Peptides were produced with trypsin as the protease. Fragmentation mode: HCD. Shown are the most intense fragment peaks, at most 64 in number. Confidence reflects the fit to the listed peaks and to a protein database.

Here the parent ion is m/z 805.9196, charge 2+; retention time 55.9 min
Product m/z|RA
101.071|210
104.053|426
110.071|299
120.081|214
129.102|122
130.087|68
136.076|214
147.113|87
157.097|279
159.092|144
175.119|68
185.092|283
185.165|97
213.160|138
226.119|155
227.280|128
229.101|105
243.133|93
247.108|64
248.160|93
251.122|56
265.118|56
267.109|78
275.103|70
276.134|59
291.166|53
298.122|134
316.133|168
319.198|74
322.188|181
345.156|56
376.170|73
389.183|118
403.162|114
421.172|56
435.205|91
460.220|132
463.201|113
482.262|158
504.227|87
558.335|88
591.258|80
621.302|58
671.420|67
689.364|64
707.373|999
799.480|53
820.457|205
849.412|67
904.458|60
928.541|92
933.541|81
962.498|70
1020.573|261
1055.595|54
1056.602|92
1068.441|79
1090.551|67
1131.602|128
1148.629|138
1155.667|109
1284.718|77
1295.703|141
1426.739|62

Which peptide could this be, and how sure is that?
  SPMFQSLLPQYATK (prob. 99%)

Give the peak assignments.
101.071,Q immonium
104.053,M immonium
120.081,F immonium
129.102,y1-H2O+
130.087,y1-NH3+
136.076,Y immonium
147.113,y1+
157.097,a2+
185.092,b2+
226.119,internal PQ
229.101,internal PM
248.160,y2+
276.134,internal FQ
298.122,b3-H2O+
316.133,b3+
319.198,y3+
376.170,internal PMF
389.183,internal PQY
435.205,a4+
460.220,internal PQYA
463.201,b4+
482.262,y4+
504.227,internal PMFQ
591.258,b5+
689.364,y6-H2O+
707.373,y6+
820.457,y7+
904.458,b8+
933.541,y8+
1020.573,y9+
1131.602,y10-NH3+
1148.629,y10+
1295.703,y11+
1426.739,y12+

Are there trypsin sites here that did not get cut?
Zero missed sites.

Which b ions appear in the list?
b2, b3, b4, b5 and b8.

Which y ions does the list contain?
y1, y2, y3, y4, y6, y7, y8, y9, y10, y11 and y12.